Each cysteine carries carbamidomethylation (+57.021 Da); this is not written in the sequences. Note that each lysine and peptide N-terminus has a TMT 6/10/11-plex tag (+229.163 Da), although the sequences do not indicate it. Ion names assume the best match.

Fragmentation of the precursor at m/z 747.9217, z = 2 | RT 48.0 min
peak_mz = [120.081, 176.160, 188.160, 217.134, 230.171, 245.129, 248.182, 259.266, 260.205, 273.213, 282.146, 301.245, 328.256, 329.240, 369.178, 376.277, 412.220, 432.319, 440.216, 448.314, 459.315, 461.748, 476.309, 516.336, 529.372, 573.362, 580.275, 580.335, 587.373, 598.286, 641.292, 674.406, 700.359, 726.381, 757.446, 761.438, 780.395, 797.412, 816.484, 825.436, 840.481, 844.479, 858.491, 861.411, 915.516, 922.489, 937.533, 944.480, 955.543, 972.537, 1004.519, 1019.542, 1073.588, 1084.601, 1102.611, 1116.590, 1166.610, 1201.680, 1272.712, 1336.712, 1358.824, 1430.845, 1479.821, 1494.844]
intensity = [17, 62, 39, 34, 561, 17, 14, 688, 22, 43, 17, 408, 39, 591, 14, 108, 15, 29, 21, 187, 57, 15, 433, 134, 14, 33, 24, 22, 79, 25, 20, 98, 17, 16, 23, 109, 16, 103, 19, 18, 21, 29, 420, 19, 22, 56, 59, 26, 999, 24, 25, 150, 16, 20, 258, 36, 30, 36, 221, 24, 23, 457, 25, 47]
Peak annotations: 376.277 [y1], 580.335 [y3], 825.436 [y6], 922.489 [y7], 461.748 [y7++], 1019.542 [y8], 1166.610 [y9], 329.240 [b1], 476.309 [b2], 573.362 [b3], 757.446 [b5], 844.479 [b6], 915.516 [b7], 972.537 [b8], 459.315 [y2-CH4SO], 516.336 [y3-CH4SO], 587.373 [y4-CH4SO], 674.406 [y5-CH4SO], 761.438 [y6-CH4SO], 858.491 [y7-CH4SO], 955.543 [y8-CH4SO], 1102.611 [y9-CH4SO], 301.245 [a1], 448.314 [a2], 816.484 [a6], 1494.844 [precursor], 282.146 [internal PPS], 369.178 [internal PPSS], 440.216 [internal PPSSA], 120.081 [Imm-F], 230.171 [whole tag]
Assignment: VFPPSSAGM[Oxidation]K (99%)
Mass error: -2.0 ppm; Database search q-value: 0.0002; Precursor neutral mass: 1493.829 Da; Residues the ladder does not order: none

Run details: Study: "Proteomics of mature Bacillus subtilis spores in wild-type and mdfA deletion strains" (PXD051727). Biological source: Bacillus subtilis PY79. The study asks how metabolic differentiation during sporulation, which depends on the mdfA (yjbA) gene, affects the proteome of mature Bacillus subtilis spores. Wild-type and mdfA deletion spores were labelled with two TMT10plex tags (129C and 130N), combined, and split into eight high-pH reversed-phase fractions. The sample: strain: PY79; material: mature spores; extract: high pH reversed-phase peptide fraction; fraction: 7. Protein cleavage by trypsin. The mass spectrometer was Orbitrap Fusion.